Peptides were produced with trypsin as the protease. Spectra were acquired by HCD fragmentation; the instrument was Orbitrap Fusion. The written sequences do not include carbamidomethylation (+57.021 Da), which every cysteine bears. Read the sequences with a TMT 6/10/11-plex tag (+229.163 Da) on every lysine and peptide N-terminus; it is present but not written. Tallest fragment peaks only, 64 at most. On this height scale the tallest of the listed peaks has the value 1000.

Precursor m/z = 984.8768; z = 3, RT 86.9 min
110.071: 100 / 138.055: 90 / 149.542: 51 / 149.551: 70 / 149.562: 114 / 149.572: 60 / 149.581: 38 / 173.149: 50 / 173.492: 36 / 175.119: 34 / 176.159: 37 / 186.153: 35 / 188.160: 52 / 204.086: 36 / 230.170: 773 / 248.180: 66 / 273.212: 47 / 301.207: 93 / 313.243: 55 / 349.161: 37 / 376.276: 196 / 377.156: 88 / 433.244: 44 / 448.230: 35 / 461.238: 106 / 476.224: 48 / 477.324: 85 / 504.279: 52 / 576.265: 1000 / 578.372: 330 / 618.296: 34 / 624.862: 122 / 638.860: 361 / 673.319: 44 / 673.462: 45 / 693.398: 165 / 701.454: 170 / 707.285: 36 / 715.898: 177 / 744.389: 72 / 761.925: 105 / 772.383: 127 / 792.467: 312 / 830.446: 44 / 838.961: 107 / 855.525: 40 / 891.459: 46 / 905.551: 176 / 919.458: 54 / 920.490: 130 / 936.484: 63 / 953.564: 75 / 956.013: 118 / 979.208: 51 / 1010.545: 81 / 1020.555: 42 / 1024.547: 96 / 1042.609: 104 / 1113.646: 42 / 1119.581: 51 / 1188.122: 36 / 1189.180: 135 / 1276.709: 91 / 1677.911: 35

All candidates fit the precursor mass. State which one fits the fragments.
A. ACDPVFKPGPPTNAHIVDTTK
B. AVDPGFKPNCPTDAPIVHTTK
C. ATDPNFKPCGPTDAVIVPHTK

Option A.

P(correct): 99%
Fragment annotation:
mz,ion
110.07,immonium H
230.17,intact tag
273.21,a1
301.21,b1
376.28,y1
433.24,a2
461.24,b2
477.32,y2
576.27,b3
578.37,y3
618.30,internal-PPTNAH
638.86,b7++
673.32,b4
693.40,y4
701.45,internal-PVFK
715.90,b9++
744.39,a5
761.93,y12++
772.38,b5
792.47,y5
830.45,y14-NH3++
838.96,y14++
855.53,internal-PVFKPG
891.46,a6
905.55,y6
919.46,b6
920.49,b13++
956.01,b14++
979.21,prec-NH3+++
1024.55,b15++
1042.61,y7
1113.65,y8
1188.12,b18++
1189.18,y18++
1276.71,b7